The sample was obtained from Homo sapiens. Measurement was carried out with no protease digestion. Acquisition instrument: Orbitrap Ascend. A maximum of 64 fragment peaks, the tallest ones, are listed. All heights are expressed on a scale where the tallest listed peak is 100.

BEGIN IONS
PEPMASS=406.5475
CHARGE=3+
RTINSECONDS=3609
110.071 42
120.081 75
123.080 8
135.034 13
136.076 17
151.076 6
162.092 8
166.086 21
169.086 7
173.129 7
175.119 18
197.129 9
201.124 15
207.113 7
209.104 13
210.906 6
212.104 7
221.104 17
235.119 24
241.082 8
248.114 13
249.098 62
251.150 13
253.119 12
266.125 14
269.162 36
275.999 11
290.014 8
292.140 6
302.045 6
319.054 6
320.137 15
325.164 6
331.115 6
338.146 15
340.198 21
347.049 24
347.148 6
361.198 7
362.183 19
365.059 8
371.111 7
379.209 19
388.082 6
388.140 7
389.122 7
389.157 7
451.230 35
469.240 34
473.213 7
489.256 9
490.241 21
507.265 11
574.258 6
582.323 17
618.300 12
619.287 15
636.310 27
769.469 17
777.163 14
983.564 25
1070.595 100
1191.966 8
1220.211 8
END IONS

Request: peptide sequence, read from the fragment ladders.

The precursor m/z of 406.5475 at charge 3+ translates to a neutral mass of 1216.621 Da.

y ions in order from the C-terminus, measured from water plus a proton (19.018):
y2 269.162: +250.144 = a gap consistent with H + L/I
y3 340.198: +71.036 = A
y4 469.240: +129.042 = E
y5 582.323: +113.083 = L/I
Gap between the last y ion and the whole peptide (MH+): 635.30 = unidentified residues

Starting from a proton (1.007), the b series reads from the N-terminus:
b2 266.125: +265.118 = a gap consistent with H + Q
b3 379.209: +113.084 = L/I
b4 507.265: +128.056 = Q
b5 636.310: +129.045 = E

The steps fix <265.118>LQELEA<250.144>, where a mass stands for residues that they leave open. Mass does not tell L from I, so L stands for either.

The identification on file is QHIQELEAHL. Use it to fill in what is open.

QH weighs 265.117, for the gap of 265.118.
HL weighs 250.143, for the gap of 250.144.
Calculated mass 1216.620 Da; observed 1216.621 Da.

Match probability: 0.99
Matched peaks: 269.162: y2, 340.198: y3, 469.240: y4, 235.119: y4^2, 582.323: y5, 266.125: b2, 379.209: b3, 507.265: b4, 636.310: b5, 251.150: y2-H2O, 451.230: y4-H2O, 248.114: b2-H2O, 249.098: b2-NH3, 361.198: b3-H2O, 362.183: b3-NH3, 489.256: b4-H2O, 490.241: b4-NH3, 618.300: b5-H2O, 619.287: b5-NH3, 209.104: int(AH), 320.137: int(EAH-H2O), 338.146: int(EAH), 110.071: imm. H